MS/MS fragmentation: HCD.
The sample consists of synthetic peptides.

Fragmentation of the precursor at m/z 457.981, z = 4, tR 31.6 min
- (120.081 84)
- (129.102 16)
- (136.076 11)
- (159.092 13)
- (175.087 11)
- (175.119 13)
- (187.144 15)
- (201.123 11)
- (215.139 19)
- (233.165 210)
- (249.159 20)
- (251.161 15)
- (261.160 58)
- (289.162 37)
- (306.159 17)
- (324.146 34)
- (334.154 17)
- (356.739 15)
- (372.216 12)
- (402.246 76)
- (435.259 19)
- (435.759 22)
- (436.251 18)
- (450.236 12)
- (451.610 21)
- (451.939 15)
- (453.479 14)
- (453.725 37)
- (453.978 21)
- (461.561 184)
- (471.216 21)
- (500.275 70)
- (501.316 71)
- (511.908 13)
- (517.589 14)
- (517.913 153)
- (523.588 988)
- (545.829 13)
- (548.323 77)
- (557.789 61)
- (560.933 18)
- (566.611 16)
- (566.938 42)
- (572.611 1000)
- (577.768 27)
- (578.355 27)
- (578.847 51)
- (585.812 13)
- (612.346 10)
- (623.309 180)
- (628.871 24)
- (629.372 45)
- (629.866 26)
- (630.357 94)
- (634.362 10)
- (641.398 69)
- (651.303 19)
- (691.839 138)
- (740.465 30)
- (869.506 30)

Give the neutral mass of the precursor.
M = (m/z − 1.00728) × 4 = 1827.895 Da.

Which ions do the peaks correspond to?
| m/z | ion |
|---|---|
| 175.119 | y1 |
| 372.216 | y6^2 |
| 436.251 | y7^2 |
| 500.275 | y8^2 |
| 557.789 | y9^2 |
| 623.309 | y10^2 |
| 691.839 | y11^2 |
| 461.561 | y11^3 |
| 523.588 | y12^3 |
| 572.611 | y13^3 |
| 261.160 | b2 |
| 233.165 | a2 |
| 453.479 | parent-H2O^4 |
| 453.725 | parent-NH3^4 |
| 306.159 | FW-CO internal |
| 324.146 | WH internal |
| 334.154 | FW internal |
| 471.216 | FWH internal |
| 120.081 | imm F |
| 159.092 | imm W |
| 453.978 | parent-NH3^4 13C |

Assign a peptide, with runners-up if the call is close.
LFWHMDQQNRQGLR
Probability correct: 99%
Close rivals: nothing close

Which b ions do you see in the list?
b2.

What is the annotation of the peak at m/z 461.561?
The peak at m/z 461.561 belongs to y11^3, i.e. the last 11 residues (HMDQQNRQGLR), charge 3+.